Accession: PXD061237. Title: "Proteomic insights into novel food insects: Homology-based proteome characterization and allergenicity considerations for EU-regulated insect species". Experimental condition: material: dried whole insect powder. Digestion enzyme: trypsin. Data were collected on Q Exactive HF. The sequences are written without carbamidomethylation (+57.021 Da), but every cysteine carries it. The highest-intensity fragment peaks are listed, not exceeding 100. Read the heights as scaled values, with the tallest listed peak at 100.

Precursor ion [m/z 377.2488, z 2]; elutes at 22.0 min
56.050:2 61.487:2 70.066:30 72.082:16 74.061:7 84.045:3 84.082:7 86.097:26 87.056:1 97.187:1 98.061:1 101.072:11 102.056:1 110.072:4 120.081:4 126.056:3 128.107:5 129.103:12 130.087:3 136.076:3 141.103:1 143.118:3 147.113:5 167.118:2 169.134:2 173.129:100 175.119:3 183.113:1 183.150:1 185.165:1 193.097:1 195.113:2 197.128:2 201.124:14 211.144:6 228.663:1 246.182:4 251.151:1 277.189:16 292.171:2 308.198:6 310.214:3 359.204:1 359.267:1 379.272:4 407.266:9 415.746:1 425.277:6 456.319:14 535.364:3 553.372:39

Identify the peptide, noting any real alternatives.
- TVPPLVK (prob. 0.98)

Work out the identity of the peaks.
173.129,a(2)
553.372,y(5)
70.066,imm(P)
86.097,imm(L/I)
277.189,y(5)²⁺
72.082,imm(V)
201.124,b(2)
456.319,y(4)
129.103,y(1)-H2O
407.266,internal VPPL
84.082,imm(K-NH3)
74.061,a(1)
308.198,internal PPL
211.144,internal PL
147.113,y(1)
246.182,y(2)
130.087,y(1)-NH3
310.214,internal PLV
169.134,internal VP-CO
197.128,internal VP
195.113,internal PP
167.118,internal PP-CO
183.150,internal PL-CO
359.267,y(3)
183.113,b(2)-H2O
228.663,y(4)²⁺

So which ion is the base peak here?
m/z 173.129 is identified as a(2), representing the first 2 residues (TV), charge 1+, minus CO.

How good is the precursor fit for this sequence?
Theory gives m/z 377.2471; the error is then +4.5 ppm.